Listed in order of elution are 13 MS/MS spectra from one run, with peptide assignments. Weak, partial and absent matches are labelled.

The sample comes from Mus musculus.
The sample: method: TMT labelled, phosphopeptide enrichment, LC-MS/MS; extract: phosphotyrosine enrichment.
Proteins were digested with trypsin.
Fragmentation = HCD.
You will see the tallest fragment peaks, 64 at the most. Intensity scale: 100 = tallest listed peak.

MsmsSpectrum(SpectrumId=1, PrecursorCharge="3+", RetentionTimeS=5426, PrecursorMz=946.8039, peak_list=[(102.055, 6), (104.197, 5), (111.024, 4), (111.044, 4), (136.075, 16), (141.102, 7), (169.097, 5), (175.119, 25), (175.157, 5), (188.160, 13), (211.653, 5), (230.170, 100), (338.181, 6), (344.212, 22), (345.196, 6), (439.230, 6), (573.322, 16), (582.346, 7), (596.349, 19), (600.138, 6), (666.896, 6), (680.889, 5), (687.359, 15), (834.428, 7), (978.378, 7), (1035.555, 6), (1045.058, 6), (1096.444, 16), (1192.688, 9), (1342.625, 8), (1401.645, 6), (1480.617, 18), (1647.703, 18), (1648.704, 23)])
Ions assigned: [(175.119, "y1+ +R"), (338.181, "y2+ +Y"), (439.230, "y3+ +T"), (1096.444, "y8+"), (1647.703, "y14+"), (344.212, "b1+ +(+229.16)-N"), (573.322, "b3+ +TQ"), (687.359, "b4+ +N"), (834.428, "b5+ +F"), (596.349, "b6++ +K(+229.16)"), (978.378, "y7-NH3+"), (136.075, "immonium Y"), (230.170, "intact tag"), (1648.704, "y14+ iso1")]
ID: (+229.16)-NTQNFK(+229.16)PAPATNTQNY(+79.97)ATYR
P(correct): 0.90
PTMs: a TMT 6/10/11-plex tag on the N-terminus, a TMT 6/10/11-plex tag on K6 and phosphorylation on Y16
Stretches of unproven order: T2-Q3, P7-N12, T13-A17

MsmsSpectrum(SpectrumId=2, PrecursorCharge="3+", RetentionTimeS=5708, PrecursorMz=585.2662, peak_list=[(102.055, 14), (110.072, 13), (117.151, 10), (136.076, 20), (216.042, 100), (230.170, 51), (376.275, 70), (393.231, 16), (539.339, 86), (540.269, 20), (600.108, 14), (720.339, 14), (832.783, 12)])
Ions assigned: [(376.275, "y1+ +K(+229.16)"), (539.339, "y2+ +Y"), (393.231, "b1+ +(+229.16)-Y"), (540.269, "b2+ +M(+15.99)"), (720.339, "b4-CH4SO+"), (102.055, "immonium E"), (136.076, "immonium Y"), (216.042, "immonium Y(ph)"), (230.170, "intact tag")]
ID: (+229.16)-YM(+15.99)EDSTY(+79.97)YK(+229.16)
P(correct): 0.65
Close rivals: (+229.16)-YM(+15.99)EDS(+79.97)TYYK(+229.16), probability 0.25; (+229.16)-YM(+15.99)EDST(+79.97)YYK(+229.16), probability 0.10
The peaks do not settle the modification site.

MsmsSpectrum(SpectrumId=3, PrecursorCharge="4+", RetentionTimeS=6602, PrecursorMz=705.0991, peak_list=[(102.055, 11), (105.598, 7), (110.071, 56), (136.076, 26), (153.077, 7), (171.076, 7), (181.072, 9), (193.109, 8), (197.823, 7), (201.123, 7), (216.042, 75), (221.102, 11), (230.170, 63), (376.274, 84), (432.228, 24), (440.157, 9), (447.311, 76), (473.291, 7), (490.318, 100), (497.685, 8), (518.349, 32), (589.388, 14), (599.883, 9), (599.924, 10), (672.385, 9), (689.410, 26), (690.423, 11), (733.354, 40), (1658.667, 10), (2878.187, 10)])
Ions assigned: [(376.274, "y1+ +K(+229.16)"), (447.311, "y2+ +A"), (518.349, "y3+ +A"), (689.410, "y5+ +GN"), (432.228, "b2+ +(+229.16)-SD"), (733.354, "b5+ +VSD"), (672.385, "y5-NH3+"), (201.123, "IS internal"), (102.055, "immonium E"), (110.071, "immonium H"), (136.076, "immonium Y"), (216.042, "immonium Y(ph)"), (230.170, "intact tag")]
ID: (+229.16)-SDVSDISTHTVTY(+79.97)GNIEGNAAK(+229.16)
P(correct): 0.55
Close rivals: (+229.16)-SDVSDIS(+79.97)THTVTYGNIEGNAAK(+229.16), probability 0.15; (+229.16)-SDVSDIST(+79.97)HTVTYGNIEGNAAK(+229.16), probability 0.05; (+229.16)-SDVSDISTHT(+79.97)VTYGNIEGNAAK(+229.16), probability 0.05
The peaks do not settle the modification site.

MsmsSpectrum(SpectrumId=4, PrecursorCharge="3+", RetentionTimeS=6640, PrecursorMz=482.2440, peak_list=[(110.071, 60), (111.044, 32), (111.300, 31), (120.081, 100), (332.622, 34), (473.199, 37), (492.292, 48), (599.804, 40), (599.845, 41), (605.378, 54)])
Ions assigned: [(492.292, "y4+"), (605.378, "y5+ +I"), (473.199, "b1+ +(+229.16)-Y(+79.97)"), (110.071, "immonium H"), (120.081, "immonium F")]
ID: (+229.16)-Y(+79.97)HTEIVFAR
P(correct): 0.90
PTMs: a TMT 6/10/11-plex tag on the N-terminus and phosphorylation on Y1
Stretches of unproven order: H2-E4, V6-R9

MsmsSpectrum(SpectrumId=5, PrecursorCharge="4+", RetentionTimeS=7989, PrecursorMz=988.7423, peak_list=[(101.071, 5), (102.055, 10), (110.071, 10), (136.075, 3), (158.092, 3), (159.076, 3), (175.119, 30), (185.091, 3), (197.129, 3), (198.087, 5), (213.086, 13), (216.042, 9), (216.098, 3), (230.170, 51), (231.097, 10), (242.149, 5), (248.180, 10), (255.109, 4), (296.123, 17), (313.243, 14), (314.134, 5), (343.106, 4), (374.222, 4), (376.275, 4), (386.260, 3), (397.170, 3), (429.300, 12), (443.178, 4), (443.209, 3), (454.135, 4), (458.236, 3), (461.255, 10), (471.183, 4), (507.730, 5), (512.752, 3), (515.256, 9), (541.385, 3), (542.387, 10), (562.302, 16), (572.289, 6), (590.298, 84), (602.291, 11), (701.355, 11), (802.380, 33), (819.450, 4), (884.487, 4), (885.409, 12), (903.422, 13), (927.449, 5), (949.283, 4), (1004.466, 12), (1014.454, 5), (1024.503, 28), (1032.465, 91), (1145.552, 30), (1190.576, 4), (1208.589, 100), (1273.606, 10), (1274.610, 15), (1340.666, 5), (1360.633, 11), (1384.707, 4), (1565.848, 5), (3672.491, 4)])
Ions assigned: [(175.119, "y1+ +R"), (458.236, "y4+ +PAD"), (515.256, "y5+ +G"), (602.291, "y6+ +S"), (701.355, "y7+ +V"), (927.449, "y9+ +PE"), (1024.503, "y10+ +P"), (512.752, "y10++"), (1208.589, "y12+ +PS"), (1565.848, "y13+ +K(+229.16)"), (374.222, "b2+ +(+229.16)-GS"), (461.255, "b3+ +S"), (590.298, "b4+ +E"), (802.380, "b6+ +PD"), (903.422, "b7+ +T"), (1032.465, "b8+ +E"), (1145.552, "b9+ +I"), (1273.606, "b10+ +Q"), (1360.633, "b11+ +S"), (158.092, "y1-NH3+"), (1190.576, "y12-H2O+"), (572.289, "b4-H2O+"), (885.409, "b7-H2O+"), (1014.454, "b8-H2O+"), (562.302, "a4+"), (1004.466, "a8+"), (159.076, "GT internal"), (185.091, "PS internal"), (198.087, "QS-H2O internal"), (213.086, "PD internal"), (216.098, "QS internal"), (231.097, "TE internal"), (242.149, "IQ internal"), (296.123, "SEP-H2O internal"), (314.134, "SEP internal"), (343.106, "VY(+79.97) internal"), (429.300, "AK(+229.16) internal"), (443.178, "EPDT internal"), (542.387, "LAK(+229.16) internal"), (101.071, "immonium Q"), (102.055, "immonium E"), (136.075, "immonium Y"), (216.042, "immonium Y(ph)"), (230.170, "intact tag"), (1274.610, "b10+ iso1")]
ID: (+229.16)-GSSEPDTEIQSGGGTEVY(+79.97)VLAK(+229.16)PSPPEVSGPADR
P(correct): 0.80
Close rivals: (+229.16)-GSSEPDTEIQSGGGT(+79.97)EVYVLAK(+229.16)PSPPEVSGPADR, probability 0.15
The peaks do not settle the modification site.

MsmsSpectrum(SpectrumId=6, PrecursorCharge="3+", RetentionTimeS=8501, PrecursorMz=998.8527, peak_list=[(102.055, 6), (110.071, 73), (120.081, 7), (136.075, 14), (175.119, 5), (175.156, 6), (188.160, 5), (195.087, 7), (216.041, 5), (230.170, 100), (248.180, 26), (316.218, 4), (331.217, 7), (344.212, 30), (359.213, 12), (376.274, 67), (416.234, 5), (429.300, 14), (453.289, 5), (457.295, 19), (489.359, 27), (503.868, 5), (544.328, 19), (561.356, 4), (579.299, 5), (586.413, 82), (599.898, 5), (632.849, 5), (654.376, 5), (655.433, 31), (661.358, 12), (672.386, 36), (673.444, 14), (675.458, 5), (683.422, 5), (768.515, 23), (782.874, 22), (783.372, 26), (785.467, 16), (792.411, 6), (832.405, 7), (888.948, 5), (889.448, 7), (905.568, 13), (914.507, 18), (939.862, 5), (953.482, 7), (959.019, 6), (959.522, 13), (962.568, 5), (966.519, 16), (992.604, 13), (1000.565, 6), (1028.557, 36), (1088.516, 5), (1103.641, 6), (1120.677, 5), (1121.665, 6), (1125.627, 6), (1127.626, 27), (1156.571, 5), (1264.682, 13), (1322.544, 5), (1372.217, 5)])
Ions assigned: [(376.274, "y1+ +K(+229.16)"), (489.359, "y2+ +L"), (586.413, "y3+ +P"), (344.212, "b1+ +(+229.16)-N"), (457.295, "b2+ +L"), (544.328, "b3+ +S"), (672.386, "b4+ +Q"), (785.467, "b5+ +I"), (914.507, "b6+ +E"), (1028.557, "b7+ +N"), (1127.626, "b8+ +V"), (1264.682, "b9+ +H"), (632.849, "b9++"), (661.358, "b10++ +G"), (782.874, "b11++ +Y(+79.97)"), (832.405, "b12++ +V"), (888.948, "b13++ +L"), (655.433, "y4-H3PO4+"), (768.515, "y5-H3PO4+"), (905.568, "y6-H3PO4+"), (453.289, "y6-H3PO4++"), (992.604, "y7-H3PO4+"), (1120.677, "y8-H3PO4+"), (654.376, "b4-H2O+"), (316.218, "a1+"), (429.300, "a2+"), (1000.565, "a7+"), (195.087, "HG internal"), (102.055, "immonium E"), (110.071, "immonium H"), (136.075, "immonium Y"), (216.041, "immonium Y(ph)"), (230.170, "intact tag"), (783.372, "b11++ iso1"), (889.448, "b13++ iso1")]
ID: (+229.16)-NLSQIENVHGY(+79.97)VLQSHIS(+79.97)PLK(+229.16)
P(correct): 0.98
PTMs: a TMT 6/10/11-plex tag on the N-terminus, phosphorylation on Y11, phosphorylation on S18 and a TMT 6/10/11-plex tag on K21
Stretches of unproven order: Q14-S18

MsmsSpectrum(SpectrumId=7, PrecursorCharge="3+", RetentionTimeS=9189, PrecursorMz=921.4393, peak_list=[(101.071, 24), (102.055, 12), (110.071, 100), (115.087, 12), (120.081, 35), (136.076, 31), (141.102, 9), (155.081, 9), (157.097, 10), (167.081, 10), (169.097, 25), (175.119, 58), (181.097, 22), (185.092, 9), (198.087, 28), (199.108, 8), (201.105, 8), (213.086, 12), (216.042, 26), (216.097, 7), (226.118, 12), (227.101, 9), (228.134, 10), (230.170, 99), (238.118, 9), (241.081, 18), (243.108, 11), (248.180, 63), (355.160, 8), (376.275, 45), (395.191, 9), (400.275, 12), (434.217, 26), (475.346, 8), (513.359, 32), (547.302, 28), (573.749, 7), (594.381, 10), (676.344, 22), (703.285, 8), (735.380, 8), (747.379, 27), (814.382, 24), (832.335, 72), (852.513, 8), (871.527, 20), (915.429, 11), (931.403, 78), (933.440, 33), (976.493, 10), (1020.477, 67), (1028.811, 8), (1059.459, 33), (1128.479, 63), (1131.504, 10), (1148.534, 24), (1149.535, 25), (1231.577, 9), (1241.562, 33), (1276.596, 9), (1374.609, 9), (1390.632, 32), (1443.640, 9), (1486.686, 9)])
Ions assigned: [(175.119, "y1+ +R"), (434.217, "y3+ +C(+57.02)V"), (547.302, "y4+ +I"), (676.344, "y5+ +E"), (747.379, "y6+ +A"), (933.440, "y8+ +GE"), (1020.477, "y9+ +S"), (1148.534, "y10+ +Q"), (1276.596, "y11+ +Q"), (1390.632, "y12+ +N"), (703.285, "b3+ +(+229.16)-TY(+79.97)E"), (832.335, "b4+ +E"), (931.403, "b5+ +V"), (1059.459, "b6+ +Q"), (1486.686, "b10+"), (1131.504, "y10-NH3+"), (1128.479, "b7-H2O+"), (1241.562, "b8-H2O+"), (915.429, "parent-H2O+++"), (198.087, "QS-H2O internal"), (216.097, "QS internal"), (228.134, "VQ internal"), (243.108, "NQ internal"), (101.071, "immonium Q"), (102.055, "immonium E"), (136.076, "immonium Y"), (216.042, "immonium Y(ph)"), (230.170, "intact tag"), (1149.535, "y10+ iso1")]
ID: (+229.16)-TY(+79.97)EEVQSIINQQSGEAEIC(+57.02)VR
P(correct): 0.99
PTMs: a TMT 6/10/11-plex tag on the N-terminus, phosphorylation on Y2 and carbamidomethylation on C19
Stretches of unproven order: T1-E3, S7-I9, G14-E15, C19-V20

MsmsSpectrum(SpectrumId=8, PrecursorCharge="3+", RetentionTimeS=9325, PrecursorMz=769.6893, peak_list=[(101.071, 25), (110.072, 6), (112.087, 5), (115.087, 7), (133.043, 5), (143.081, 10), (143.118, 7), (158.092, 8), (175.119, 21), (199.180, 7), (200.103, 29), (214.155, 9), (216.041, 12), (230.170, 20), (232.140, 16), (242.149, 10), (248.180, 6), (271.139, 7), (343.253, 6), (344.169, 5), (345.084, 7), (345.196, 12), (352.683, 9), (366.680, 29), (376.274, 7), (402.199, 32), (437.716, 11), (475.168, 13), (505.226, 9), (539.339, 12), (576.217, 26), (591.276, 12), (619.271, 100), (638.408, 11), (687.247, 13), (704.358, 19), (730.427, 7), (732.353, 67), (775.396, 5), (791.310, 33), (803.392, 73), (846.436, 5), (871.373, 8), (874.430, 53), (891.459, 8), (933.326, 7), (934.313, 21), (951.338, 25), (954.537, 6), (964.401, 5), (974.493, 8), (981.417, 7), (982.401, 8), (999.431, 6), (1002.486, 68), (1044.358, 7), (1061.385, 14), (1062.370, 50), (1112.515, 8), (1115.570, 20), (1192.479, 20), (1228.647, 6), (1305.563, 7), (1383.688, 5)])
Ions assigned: [(175.119, "y1+ +R"), (232.140, "y2+ +G"), (475.168, "y3+ +Y(+79.97)"), (576.217, "y4+ +T"), (791.310, "y6+ +SQ"), (951.338, "y7+ +C(+57.02)"), (1192.479, "y9+ +LQ"), (1305.563, "y10+ +L"), (345.196, "b1+ +(+229.16)-D"), (505.226, "b2+ +C(+57.02)"), (619.271, "b3+ +N"), (732.353, "b4+ +L"), (803.392, "b5+ +A"), (874.430, "b6+ +A"), (1002.486, "b7+ +Q"), (1115.570, "b8+ +L"), (1228.647, "b9+ +L"), (158.092, "y1-NH3+"), (687.247, "y5-NH3+"), (933.326, "y7-H2O+"), (934.313, "y7-NH3+"), (1061.385, "y8-H2O+"), (1062.370, "y8-NH3+"), (591.276, "a3+"), (704.358, "a4+"), (775.396, "a5+"), (846.436, "a6+"), (974.493, "a7+"), (115.087, "AA-CO internal"), (143.081, "AA internal"), (200.103, "AQ internal"), (214.155, "QL-CO internal"), (242.149, "QL internal"), (271.139, "AAQ internal"), (345.084, "TY(+79.97) internal"), (101.071, "immonium Q"), (112.087, "immonium R-NH3"), (133.043, "immonium C(cam)"), (216.041, "immonium Y(ph)"), (230.170, "intact tag")]
ID: (+229.16)-DC(+57.02)NLAAQLLQC(+57.02)SQTY(+79.97)GR
P(correct): 0.99
PTMs: a TMT 6/10/11-plex tag on the N-terminus, carbamidomethylation on C2, carbamidomethylation on C11 and phosphorylation on Y15
Stretches of unproven order: S12-Q13

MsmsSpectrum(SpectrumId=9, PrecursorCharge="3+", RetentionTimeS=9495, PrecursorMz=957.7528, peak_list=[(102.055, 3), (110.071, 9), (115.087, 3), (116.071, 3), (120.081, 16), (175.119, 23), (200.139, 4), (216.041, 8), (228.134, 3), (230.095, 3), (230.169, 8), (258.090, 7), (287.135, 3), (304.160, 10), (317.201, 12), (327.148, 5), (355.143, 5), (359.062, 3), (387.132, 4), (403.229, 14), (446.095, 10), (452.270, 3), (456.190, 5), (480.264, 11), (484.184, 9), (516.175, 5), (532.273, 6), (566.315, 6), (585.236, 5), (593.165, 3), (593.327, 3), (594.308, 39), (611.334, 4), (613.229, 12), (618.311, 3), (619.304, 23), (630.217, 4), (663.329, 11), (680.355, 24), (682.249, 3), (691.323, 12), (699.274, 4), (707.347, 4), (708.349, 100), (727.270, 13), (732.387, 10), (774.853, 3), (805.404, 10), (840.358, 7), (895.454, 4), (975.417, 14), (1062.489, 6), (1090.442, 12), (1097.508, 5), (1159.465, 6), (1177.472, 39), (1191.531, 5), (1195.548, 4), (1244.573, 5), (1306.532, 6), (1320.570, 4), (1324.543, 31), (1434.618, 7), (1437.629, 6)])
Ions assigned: [(175.119, "y1+ +R"), (304.160, "y2+ +E"), (403.229, "y3+ +V"), (532.273, "y4+ +E"), (619.304, "y5+ +S"), (732.387, "y6+ +I"), (975.417, "y7+ +Y(+79.97)"), (1090.442, "y8+ +D"), (1177.472, "y9+ +S"), (1324.543, "y10+ +F"), (1437.629, "y11+ +L"), (317.201, "b1+ +(+229.16)-S"), (480.264, "b2+ +Y"), (594.308, "b3+ +N"), (708.349, "b4+ +N"), (805.404, "b5+ +P"), (1062.489, "b7+ +PC(+57.02)"), (1191.531, "b8+ +E"), (1320.570, "b9+ +E"), (1434.618, "b10+ +N"), (287.135, "y2-NH3+"), (1159.465, "y9-H2O+"), (1306.532, "y10-H2O+"), (691.323, "b4-NH3+"), (452.270, "a2+"), (566.315, "a3+"), (680.355, "a4+"), (200.139, "NL-CO internal"), (228.134, "NL internal"), (230.095, "PC(+57.02)-CO internal"), (258.090, "PC(+57.02) internal"), (355.143, "PPC(+57.02) internal"), (359.062, "DY(+79.97) internal"), (387.132, "PC(+57.02)E internal"), (446.095, "SDY(+79.97) internal"), (484.184, "PPC(+57.02)E internal"), (516.175, "PC(+57.02)EE internal"), (593.165, "FSDY(+79.97) internal"), (613.229, "PPC(+57.02)EE internal"), (630.217, "PC(+57.02)EEN internal"), (727.270, "PPC(+57.02)EEN internal"), (102.055, "immonium E"), (120.081, "immonium F"), (216.041, "immonium Y(ph)"), (230.169, "intact tag")]
ID: (+229.16)-SYNNPPC(+57.02)EENLFSDY(+79.97)ISEVER
P(correct): 0.99
PTMs: a TMT 6/10/11-plex tag on the N-terminus, carbamidomethylation on C7 and phosphorylation on Y15
Stretches of unproven order: P6-C7

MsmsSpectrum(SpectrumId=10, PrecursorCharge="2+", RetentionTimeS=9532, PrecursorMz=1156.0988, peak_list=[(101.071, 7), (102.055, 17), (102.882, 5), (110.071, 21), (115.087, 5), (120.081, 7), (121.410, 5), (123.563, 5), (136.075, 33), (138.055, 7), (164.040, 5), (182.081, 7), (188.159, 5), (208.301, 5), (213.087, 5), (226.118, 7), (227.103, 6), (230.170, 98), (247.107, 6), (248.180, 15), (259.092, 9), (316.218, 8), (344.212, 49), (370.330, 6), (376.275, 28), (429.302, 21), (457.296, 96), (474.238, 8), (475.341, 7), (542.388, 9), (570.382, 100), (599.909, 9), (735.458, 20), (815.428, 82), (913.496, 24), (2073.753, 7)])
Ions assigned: [(376.275, "y1+ +K(+229.16)"), (475.341, "y2+ +V"), (815.428, "y4+ +PY(+79.97)"), (344.212, "b1+ +(+229.16)-N"), (457.296, "b2+ +L"), (570.382, "b3+ +I"), (913.496, "b6+ +PMD"), (316.218, "a1+"), (429.302, "a2+"), (542.388, "a3+"), (213.087, "DP internal"), (136.075, "immonium Y"), (230.170, "intact tag")]
ID: (+229.16)-NLIPMDPNGLSDPY(+79.97)VK(+229.16)
P(correct): 0.80
Close rivals: (+229.16)-NLIPMDPNGLS(+79.97)DPYVK(+229.16), probability 0.10
The peaks do not settle the modification site.

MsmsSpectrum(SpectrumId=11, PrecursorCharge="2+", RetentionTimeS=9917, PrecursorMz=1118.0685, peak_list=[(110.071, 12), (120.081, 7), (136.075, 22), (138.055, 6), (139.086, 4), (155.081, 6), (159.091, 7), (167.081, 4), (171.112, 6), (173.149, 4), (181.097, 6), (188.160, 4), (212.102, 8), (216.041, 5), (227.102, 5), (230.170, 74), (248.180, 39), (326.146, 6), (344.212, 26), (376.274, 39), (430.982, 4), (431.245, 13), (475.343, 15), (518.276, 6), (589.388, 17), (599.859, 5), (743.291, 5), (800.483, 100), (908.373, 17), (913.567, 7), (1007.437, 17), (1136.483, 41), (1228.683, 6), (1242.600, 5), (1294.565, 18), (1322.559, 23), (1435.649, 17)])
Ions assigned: [(376.274, "y1+ +K(+229.16)"), (475.343, "y2+ +V"), (589.388, "y3+ +N"), (800.483, "y5+ +PN"), (913.567, "y6+ +I"), (1228.683, "y8+ +EW"), (344.212, "b1+ +(+229.16)-N"), (431.245, "b2+ +S"), (518.276, "b3+ +S"), (908.373, "b5+ +Y(+79.97)F"), (1007.437, "b6+ +V"), (1136.483, "b7+ +E"), (1322.559, "b8+ +W"), (1435.649, "b9+ +I"), (743.291, "b4-H2O+"), (1294.565, "a8+"), (212.102, "PN internal"), (326.146, "PNN internal"), (120.081, "immonium F"), (136.075, "immonium Y"), (159.091, "immonium W"), (216.041, "immonium Y(ph)"), (230.170, "intact tag")]
ID: (+229.16)-NSSY(+79.97)FVEWIPNNVK(+229.16)
P(correct): 0.99
PTMs: a TMT 6/10/11-plex tag on the N-terminus, phosphorylation on Y4 and a TMT 6/10/11-plex tag on K14
Stretches of unproven order: Y4-F5, P10-N11

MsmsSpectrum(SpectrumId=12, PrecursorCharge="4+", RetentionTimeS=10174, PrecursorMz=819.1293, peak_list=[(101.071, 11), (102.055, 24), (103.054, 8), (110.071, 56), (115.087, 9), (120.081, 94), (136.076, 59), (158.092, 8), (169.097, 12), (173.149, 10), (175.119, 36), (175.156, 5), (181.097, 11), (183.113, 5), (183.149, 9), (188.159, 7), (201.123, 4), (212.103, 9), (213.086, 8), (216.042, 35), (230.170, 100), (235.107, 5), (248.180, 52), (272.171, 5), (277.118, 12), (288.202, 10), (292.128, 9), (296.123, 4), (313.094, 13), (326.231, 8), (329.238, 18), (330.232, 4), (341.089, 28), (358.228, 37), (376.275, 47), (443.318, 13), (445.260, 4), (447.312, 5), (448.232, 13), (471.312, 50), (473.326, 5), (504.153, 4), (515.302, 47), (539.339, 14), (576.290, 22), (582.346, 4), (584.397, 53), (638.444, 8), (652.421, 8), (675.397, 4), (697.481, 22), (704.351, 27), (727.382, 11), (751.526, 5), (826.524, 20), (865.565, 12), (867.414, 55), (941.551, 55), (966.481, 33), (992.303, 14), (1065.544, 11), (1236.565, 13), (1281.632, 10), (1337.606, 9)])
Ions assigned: [(175.119, "y1+ +R"), (288.202, "y2+ +L"), (448.232, "y3+ +C(+57.02)"), (576.290, "y4+ +Q"), (704.351, "y5+ +Q"), (867.414, "y6+ +Y"), (966.481, "y7+ +V"), (1065.544, "y8+ +V"), (358.228, "b1+ +(+229.16)-Q"), (471.312, "b2+ +L"), (584.397, "b3+ +I"), (697.481, "b4+ +I"), (826.524, "b5+ +E"), (941.551, "b6+ +D"), (1281.632, "b8+ +PY(+79.97)"), (158.092, "y1-NH3+"), (330.232, "a1+"), (443.318, "a2+"), (213.086, "DP internal"), (277.118, "FE internal"), (292.128, "YQ internal"), (313.094, "PY(+79.97)-CO internal"), (341.089, "PY(+79.97) internal"), (504.153, "PY(+79.97)Y internal"), (101.071, "immonium Q"), (102.055, "immonium E"), (120.081, "immonium F"), (136.076, "immonium Y"), (216.042, "immonium Y(ph)"), (230.170, "intact tag")]
ID: (+229.16)-QLIIEDPY(+79.97)YGNDSDFEVVYQQC(+57.02)LR
P(correct): 0.70
Close rivals: (+229.16)-QLIIEDPYY(+79.97)GNDSDFEVVYQQC(+57.02)LR, probability 0.25
The peaks do not settle the modification site.

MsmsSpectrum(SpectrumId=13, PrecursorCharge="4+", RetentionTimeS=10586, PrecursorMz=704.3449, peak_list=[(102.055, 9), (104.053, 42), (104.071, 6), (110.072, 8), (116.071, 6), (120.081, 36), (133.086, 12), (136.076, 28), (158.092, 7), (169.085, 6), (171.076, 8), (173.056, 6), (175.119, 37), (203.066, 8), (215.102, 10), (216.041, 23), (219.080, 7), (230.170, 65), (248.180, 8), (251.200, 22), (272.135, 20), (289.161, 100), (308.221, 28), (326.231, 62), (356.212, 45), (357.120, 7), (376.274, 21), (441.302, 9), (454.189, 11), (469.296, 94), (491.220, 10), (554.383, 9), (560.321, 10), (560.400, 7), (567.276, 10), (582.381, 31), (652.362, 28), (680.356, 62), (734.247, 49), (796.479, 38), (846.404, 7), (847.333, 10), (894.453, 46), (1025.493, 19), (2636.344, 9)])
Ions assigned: [(175.119, "y1+ +R"), (289.161, "y2+ +N"), (491.220, "y4+ +SD"), (734.247, "y5+ +Y(+79.97)"), (847.333, "y6+ +I"), (454.189, "b2+ +(+229.16)-GS(+79.97)"), (567.276, "b3+ +L"), (680.356, "b4+ +I"), (894.453, "b6+ +VD"), (1025.493, "b7+ +M"), (158.092, "y1-NH3+"), (272.135, "y2-NH3+"), (356.212, "b2-H3PO4+"), (469.296, "b3-H3PO4+"), (582.381, "b4-H3PO4+"), (796.479, "b6-H3PO4+"), (652.362, "a4+"), (203.066, "SD internal"), (215.102, "VD internal"), (357.120, "IY(+79.97) internal"), (560.321, "SDK(+229.16) internal"), (104.053, "immonium M"), (136.076, "immonium Y"), (216.041, "immonium Y(ph)"), (230.170, "intact tag")]
ID: (+229.16)-GS(+79.97)LIVDMVSDK(+229.16)GNLIY(+79.97)SDNR
P(correct): 0.99
PTMs: a TMT 6/10/11-plex tag on the N-terminus, phosphorylation on S2, a TMT 6/10/11-plex tag on K11 and phosphorylation on Y16
Stretches of unproven order: G1-S2, V5-D6, V8-L14, S17-D18